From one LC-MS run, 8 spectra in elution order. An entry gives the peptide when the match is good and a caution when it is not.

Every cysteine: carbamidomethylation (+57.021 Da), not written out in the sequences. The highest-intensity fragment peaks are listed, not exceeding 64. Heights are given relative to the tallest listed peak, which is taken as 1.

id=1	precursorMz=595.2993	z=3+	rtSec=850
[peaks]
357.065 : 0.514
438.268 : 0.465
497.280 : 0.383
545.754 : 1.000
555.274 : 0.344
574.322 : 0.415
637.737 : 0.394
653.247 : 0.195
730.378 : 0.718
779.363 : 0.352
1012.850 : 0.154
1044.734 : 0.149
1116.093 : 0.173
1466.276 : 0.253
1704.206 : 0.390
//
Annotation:
730.38 → y14-H3PO4++
574.32 → y5
779.36 → y14++
Candidate: ILATDVSSKNT[Phospho]PDSKK
Certainty: very weak, 25%
Other candidates: ILATDVS[Phospho]SKNTPDSKK, very weak, 15%; ILATDVSS[Phospho]KNTPDSKK, very weak, 15%
The peaks do not settle the modification site.

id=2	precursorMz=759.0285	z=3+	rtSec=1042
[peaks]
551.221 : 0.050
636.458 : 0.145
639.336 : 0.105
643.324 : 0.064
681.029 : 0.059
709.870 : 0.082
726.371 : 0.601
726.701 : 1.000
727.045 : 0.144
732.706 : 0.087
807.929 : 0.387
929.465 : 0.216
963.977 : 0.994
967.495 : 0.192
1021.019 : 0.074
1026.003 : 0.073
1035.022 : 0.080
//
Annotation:
726.70 → precursor-H3PO4+++ 13C
963.98 → y18-H3PO4++
726.37 → precursor-H3PO4+++
807.93 → y15++
929.47 → y17++
967.50 → y9
639.34 → y12++
Candidate: HLS[Phospho]QDHTVPGRPAASELHSR
Certainty: strong, 85%
Other candidates: n/a

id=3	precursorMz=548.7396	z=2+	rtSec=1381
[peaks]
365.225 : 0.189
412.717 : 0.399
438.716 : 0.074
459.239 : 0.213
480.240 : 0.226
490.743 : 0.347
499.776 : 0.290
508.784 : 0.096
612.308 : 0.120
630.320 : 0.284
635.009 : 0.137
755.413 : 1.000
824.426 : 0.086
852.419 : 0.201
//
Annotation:
755.41 → y6
412.72 → y7-H3PO4++
480.24 → y4
365.23 → y3
824.43 → y7-H3PO4
Candidate: SSS[Phospho]FKDFAK
Certainty: strong, 90%
Other candidates: n/a

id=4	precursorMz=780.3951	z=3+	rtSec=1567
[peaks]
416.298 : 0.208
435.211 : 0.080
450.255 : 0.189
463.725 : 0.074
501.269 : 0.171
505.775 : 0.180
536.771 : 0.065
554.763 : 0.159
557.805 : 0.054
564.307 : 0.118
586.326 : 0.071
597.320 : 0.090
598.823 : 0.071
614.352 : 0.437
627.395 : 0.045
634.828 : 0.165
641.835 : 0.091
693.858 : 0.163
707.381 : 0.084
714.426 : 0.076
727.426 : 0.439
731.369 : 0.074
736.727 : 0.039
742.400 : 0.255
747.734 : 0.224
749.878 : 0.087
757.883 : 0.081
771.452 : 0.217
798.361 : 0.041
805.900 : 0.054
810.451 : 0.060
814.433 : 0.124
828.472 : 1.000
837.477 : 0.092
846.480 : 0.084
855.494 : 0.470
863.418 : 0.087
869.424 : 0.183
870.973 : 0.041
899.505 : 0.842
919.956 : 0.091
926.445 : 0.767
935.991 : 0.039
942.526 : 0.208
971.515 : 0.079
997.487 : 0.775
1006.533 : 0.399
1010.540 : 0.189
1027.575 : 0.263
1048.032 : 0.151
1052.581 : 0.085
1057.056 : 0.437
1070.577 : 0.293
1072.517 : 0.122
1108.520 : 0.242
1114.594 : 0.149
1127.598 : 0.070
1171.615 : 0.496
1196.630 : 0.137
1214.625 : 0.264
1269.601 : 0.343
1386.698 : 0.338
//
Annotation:
828.47 → y8-H3PO4
899.51 → y9-H3PO4
997.49 → y9
926.45 → y8
1171.62 → y12-H3PO4
855.49 → b8
727.43 → b7
1057.06 → y21-H3PO4++
614.35 → b6
1006.53 → y20-H3PO4++
1269.60 → y12
1386.70 → y14-H3PO4
1070.58 → b10
1214.63 → b12
1027.58 → y10-H3PO4
1108.52 → y10-NH3
747.73 → precursor-H3PO4+++
771.45 → y7-H3PO4
942.53 → b9
416.30 → y3
450.26 → y9-H3PO4++
869.42 → y7
501.27 → b5
693.86 → y14-H3PO4++
554.76 → y10-NH3++
1114.59 → y11-H3PO4
1196.63 → b12-H2O
814.43 → y16-H3PO4++
564.31 → b11++
837.48 → b8-H2O
919.96 → y17++
597.32 → y4
863.42 → y16++
1052.58 → b10-H2O
707.38 → b14++
757.88 → y15-H3PO4++
435.21 → y7++
714.43 → y6-H3PO4
463.73 → y8++
598.82 → b12-H2O++
1127.60 → b11
557.81 → y11-H3PO4++
627.40 → y5-H3PO4
798.36 → y15-NH3++
870.97 → y17-H3PO4++
Candidate: KTAAELLQSQGSQAGGSQT[Phospho]LKR
Certainty: moderate, 80%
Other candidates: KTAAELLQSQGSQAGGS[Phospho]QTLKR, very weak, 15%
The peaks do not settle the modification site.

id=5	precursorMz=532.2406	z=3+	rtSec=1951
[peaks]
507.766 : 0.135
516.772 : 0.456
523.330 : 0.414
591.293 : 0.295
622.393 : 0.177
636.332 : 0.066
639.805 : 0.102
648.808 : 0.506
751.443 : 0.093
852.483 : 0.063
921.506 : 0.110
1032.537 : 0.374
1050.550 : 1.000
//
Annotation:
1050.55 → y9-H3PO4
648.81 → y11-H3PO4++
523.33 → y4
591.29 → y10-H3PO4++
622.39 → y5
921.51 → y8-H3PO4
751.44 → y6
852.48 → y7
Candidate: TVDMES[Phospho]TEVFTKK
Certainty: strong, 90%
Other candidates: TVDMEST[Phospho]EVFTKK, very weak, 5%
The peaks do not settle the modification site.

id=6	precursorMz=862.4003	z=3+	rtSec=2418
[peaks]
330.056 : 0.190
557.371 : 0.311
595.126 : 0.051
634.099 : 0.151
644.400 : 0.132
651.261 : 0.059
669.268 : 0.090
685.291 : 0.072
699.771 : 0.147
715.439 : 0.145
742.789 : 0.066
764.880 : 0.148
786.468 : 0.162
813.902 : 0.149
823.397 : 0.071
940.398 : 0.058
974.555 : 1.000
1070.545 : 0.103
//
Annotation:
974.56 → y10
557.37 → y5
786.47 → y8
715.44 → y7
644.40 → y6
651.26 → b7
Candidate: SSSSSSQPEHS[Phospho]AM[Oxidation]LVSTAASPSLIK
Certainty: very weak, 25%
Other candidates: SSSSSS[Phospho]QPEHSAM[Oxidation]LVSTAASPSLIK, very weak, 15%; SSSSS[Phospho]SQPEHSAM[Oxidation]LVSTAASPSLIK, very weak, 10%; SSSS[Phospho]SSQPEHSAM[Oxidation]LVSTAASPSLIK, very weak, 10%
The peaks do not settle the modification site.

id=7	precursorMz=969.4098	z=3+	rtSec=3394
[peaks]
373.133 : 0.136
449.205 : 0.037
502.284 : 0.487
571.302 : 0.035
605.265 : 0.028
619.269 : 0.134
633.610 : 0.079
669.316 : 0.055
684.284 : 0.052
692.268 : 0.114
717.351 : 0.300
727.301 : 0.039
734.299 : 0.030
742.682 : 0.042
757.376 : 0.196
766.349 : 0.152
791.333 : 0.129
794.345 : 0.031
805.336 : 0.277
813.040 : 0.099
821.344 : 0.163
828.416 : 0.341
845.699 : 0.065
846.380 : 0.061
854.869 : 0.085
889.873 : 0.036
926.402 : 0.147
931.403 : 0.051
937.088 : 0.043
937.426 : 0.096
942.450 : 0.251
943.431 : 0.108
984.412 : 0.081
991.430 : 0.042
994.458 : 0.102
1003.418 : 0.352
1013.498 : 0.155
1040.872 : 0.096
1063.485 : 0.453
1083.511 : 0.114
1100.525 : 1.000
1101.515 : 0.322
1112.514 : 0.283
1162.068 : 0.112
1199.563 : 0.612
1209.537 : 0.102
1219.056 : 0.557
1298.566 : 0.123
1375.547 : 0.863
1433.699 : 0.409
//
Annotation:
1100.53 → y10-H3PO4
1375.55 → b11
502.28 → y4
1433.70 → y13-H3PO4
828.42 → y7-H3PO4
717.35 → y13-H3PO4++
1112.51 → y19-H3PO4++
805.34 → b13++
942.45 → y8-H3PO4
757.38 → y6-H3PO4
821.34 → b7
1013.50 → y9-H3PO4
766.35 → y13++
926.40 → y7
373.13 → b3
994.46 → y17-H3PO4++
854.87 → b14++
984.41 → b8
684.28 → b6
889.87 → b15-NH3++
571.30 → y5-H3PO4
Candidate: DQEPDVHYDFEPHVSANAWS[Phospho]PVMR
Certainty: very strong, 99%
Other candidates: n/a

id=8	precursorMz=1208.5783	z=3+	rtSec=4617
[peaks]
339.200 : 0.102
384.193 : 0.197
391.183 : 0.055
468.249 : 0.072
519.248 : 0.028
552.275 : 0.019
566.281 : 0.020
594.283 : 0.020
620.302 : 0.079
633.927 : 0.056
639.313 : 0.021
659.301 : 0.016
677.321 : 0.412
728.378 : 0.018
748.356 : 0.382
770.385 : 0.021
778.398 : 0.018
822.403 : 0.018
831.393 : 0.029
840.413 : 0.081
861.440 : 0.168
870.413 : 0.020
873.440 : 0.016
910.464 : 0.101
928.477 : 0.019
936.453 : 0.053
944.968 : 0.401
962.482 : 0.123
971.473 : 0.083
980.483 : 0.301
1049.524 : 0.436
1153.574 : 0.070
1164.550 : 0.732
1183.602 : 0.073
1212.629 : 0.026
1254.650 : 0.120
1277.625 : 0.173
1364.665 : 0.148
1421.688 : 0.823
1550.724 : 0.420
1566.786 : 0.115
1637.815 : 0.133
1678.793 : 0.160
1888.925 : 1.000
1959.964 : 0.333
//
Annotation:
1888.93 → y18
1421.69 → y14
1164.55 → y11
1049.52 → y10
1550.72 → y15
677.32 → y6
944.97 → y18++
748.36 → y7
1959.96 → y19
980.48 → y19++
384.19 → b4-H2O
1277.63 → y12
861.44 → y8
1678.79 → y16
1364.67 → y13
1637.82 → b18-H3PO4
962.48 → y9
1566.79 → b17-H3PO4
339.20 → int(PLQ)
910.46 → b10-H2O
971.47 → y19-H2O++
620.30 → y5
1153.57 → b12-H2O
936.45 → y18-NH3++
831.39 → y16-NH3++
519.25 → y4
639.31 → y12++
552.28 → b6-H2O
928.48 → b10
659.30 → y6-H2O
Candidate: SQSVPASTGLGWGS[Phospho]GLVAPLQEGSIDSTLAGTQDTR
Certainty: weak, 50%
Other candidates: S[Phospho]QSVPASTGLGWGSGLVAPLQEGSIDSTLAGTQDTR, very weak, 15%; SQSVPAS[Phospho]TGLGWGSGLVAPLQEGSIDSTLAGTQDTR, very weak, 10%; SQS[Phospho]VPASTGLGWGSGLVAPLQEGSIDSTLAGTQDTR, very weak, 10%
The peaks do not settle the modification site.

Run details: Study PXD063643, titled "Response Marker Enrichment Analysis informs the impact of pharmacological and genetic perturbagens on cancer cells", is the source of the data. The biological material was derived from Homo sapiens. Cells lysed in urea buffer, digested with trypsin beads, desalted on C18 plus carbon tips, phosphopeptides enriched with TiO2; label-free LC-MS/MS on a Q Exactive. Recorded for this sample: strain: HL-60; material: acute myeloid leukaemia cell line cells; health: acute myeloid leukaemia; treatment: cytarabine; dose: 2 µM; time: 2 h; extract: phosphopeptide enrichment (TiO2). Protease used: trypsin. What were the spectra measured on? Q Exactive.